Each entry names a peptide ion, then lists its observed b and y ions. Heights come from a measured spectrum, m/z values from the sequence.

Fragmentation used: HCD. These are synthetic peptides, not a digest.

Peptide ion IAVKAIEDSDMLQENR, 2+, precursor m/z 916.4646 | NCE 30
[175.119, 7] "y1"
[185.128, 38] "b2"
[284.197, 17] "b3"
[289.162, 15] "y2"
[412.292, 19] "b4"
[418.204, 8] "y3"
[483.329, 44] "b5"
[546.263, 13] "y4"
[596.413, 28] "b6"
[659.347, 10] "y5"
[725.456, 13] "b7"
[774.870, 82] "y13^2"
[790.388, 27] "y6"
[824.404, 40] "y14^2"
[840.483, 11] "b8"
[859.923, 12] "y15^2"
[905.415, 10] "y7"
[992.447, 35] "y8"
[1042.542, 7] "b10"
[1107.474, 46] "y9"
[1173.582, 3] "b11"
[1236.516, 88] "y10"
[1349.600, 75] "y11"
[1420.637, 100] "y12"
[1548.732, 12] "y13"

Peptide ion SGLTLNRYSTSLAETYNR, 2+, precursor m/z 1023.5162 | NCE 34
[175.119, 100] "y1"
[258.145, 26] "b3"
[289.162, 20] "y2"
[359.193, 48] "b4"
[452.225, 19] "y3"
[553.273, 96] "y4"
[682.315, 23] "y5"
[730.860, 12] "y12^2"
[742.421, 15] "b7"
[753.353, 33] "y6"
[866.437, 14] "y7"
[953.469, 26] "y8"
[992.516, 19] "b9"
[1054.516, 24] "y9"
[1141.548, 31] "y10"
[1293.680, 14] "b12"
[1304.612, 52] "y11"
[1493.759, 29] "b14"

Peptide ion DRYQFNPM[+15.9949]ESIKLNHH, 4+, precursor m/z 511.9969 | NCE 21
[156.077, 11] "y1"
[272.135, 2] "b2"
[282.132, 4] "b4^2"
[355.666, 4] "b5^2"
[407.873, 48] "y10^3"
[412.688, 11] "b6^2"
[424.741, 1] "y7^2"
[435.199, 3] "b3"
[445.887, 4] "y11^3"
[489.262, 3] "y8^2"
[494.910, 2] "y12^3"
[562.779, 4] "y9^2"
[563.257, 27] "b4"
[611.306, 100] "y10^2"
[668.327, 15] "y11^2"
[710.326, 11] "b5"
[741.862, 4] "y12^2"
[824.369, 11] "b6"

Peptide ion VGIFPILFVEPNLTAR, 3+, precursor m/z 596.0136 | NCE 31
[157.097, 4] "b2"
[175.119, 14] "y1"
[246.156, 3] "y2"
[270.181, 16] "b3"
[336.195, 41] "y6^2"
[347.204, 4] "y3"
[417.250, 7] "b4"
[460.288, 9] "y4"
[514.302, 6] "b5"
[574.331, 14] "y5"
[627.386, 17] "b6"
[671.383, 100] "y6"
[685.396, 2] "y12^2"
[740.471, 29] "b7"
[758.930, 1] "y13^2"
[800.426, 24] "y7"
[887.539, 18] "b8"
[899.495, 17] "y8"
[986.607, 3] "b9"
[1046.563, 12] "y9"
[1159.647, 8] "y10"

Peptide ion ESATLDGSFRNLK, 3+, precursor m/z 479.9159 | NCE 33
[147.113, 29] "y1"
[217.082, 6] "b2"
[260.197, 6] "y2"
[288.119, 1] "b3"
[339.208, 3] "y5^2"
[374.240, 2] "y3"
[382.724, 6] "y6^2"
[411.235, 65] "y7^2"
[468.749, 100] "y8^2"
[525.291, 79] "y9^2"
[575.814, 49] "y10^2"
[611.333, 21] "y11^2"
[654.849, 5] "y12^2"
[677.409, 4] "y5"
[764.441, 4] "y6"
[821.463, 16] "y7"
[936.490, 22] "y8"
[1049.574, 4] "y9"
[1150.621, 1] "y10"

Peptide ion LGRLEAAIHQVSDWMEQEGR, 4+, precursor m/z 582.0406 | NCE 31
[171.113, 1] "b2"
[175.119, 3] "y1"
[232.140, 19] "y2"
[245.124, 2] "y4^2"
[309.646, 3] "y5^2"
[361.183, 18] "y3"
[375.166, 5] "y6^2"
[481.283, 6] "b9^2"
[489.242, 44] "y4"
[526.279, 1] "b14^3"
[545.312, 22] "b10^2"
[569.341, 2] "b5"
[594.846, 20] "b11^2"
[618.284, 67] "y5"
[638.362, 8] "b12^2"
[640.378, 2] "b6"
[695.875, 100] "b13^2"
[711.415, 4] "b7"
[749.325, 15] "y6"
[751.328, 2] "y12^2"
[788.915, 41] "b14^2"
[824.499, 8] "b8"
[854.435, 9] "b15^2"
[918.957, 3] "b16^2"
[961.558, 6] "b9"

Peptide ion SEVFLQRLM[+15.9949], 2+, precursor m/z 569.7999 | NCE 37
[166.053, 6] "y1"
[217.082, 100] "b2"
[279.137, 4] "y2"
[316.150, 23] "b3"
[338.694, 1] "y5^2"
[412.228, 1] "y6^2"
[435.238, 11] "y3"
[463.219, 2] "b4"
[563.297, 33] "y4"
[576.303, 1] "b5"
[676.381, 44] "y5"
[823.449, 45] "y6"
[860.462, 4] "b7"
[922.518, 12] "y7"
[973.547, 1] "b8"

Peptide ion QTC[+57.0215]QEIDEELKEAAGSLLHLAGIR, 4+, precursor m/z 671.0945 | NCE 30
[175.119, 9] "y1"
[230.114, 26] "b2"
[265.176, 1] "y5^2"
[288.203, 1] "y2"
[333.706, 57] "y6^2"
[345.224, 12] "y3"
[390.144, 20] "b3"
[390.248, 15] "y7^2"
[393.572, 1] "y12^3"
[416.262, 44] "y4"
[446.790, 5] "y8^2"
[479.284, 15] "y14^3"
[490.306, 5] "y9^2"
[516.979, 19] "y15^3"
[518.203, 2] "b4"
[518.817, 18] "y10^2"
[529.346, 42] "y5"
[554.335, 29] "y11^2"
[559.993, 9] "y16^3"
[589.854, 23] "y12^2"
[603.007, 34] "y17^3"
[641.350, 100] "y18^3"
[647.245, 3] "b5"
[654.375, 40] "y13^2"
[666.405, 39] "y6"
[679.044, 81] "y19^3"
[718.423, 16] "y14^2"
[722.058, 67] "y20^3"
[760.329, 1] "b6"
[764.745, 22] "y21^3"
[774.965, 7] "y15^2"
[779.489, 9] "y7"
[818.088, 27] "y22^3"
[839.486, 2] "y16^2"
[851.771, 7] "y23^3"
[892.573, 2] "y8"
[904.007, 3] "y17^2"
[961.521, 8] "y18^2"
[979.605, 1] "y9"
[1018.063, 4] "y19^2"
[1036.626, 3] "y10"
[1082.584, 4] "y20^2"
[1107.663, 2] "y11"
[1133.442, 1] "b9"
[1146.613, 2] "y21^2"
[1178.700, 1] "y12"
[1246.526, 1] "b10"
[1307.743, 1] "y13"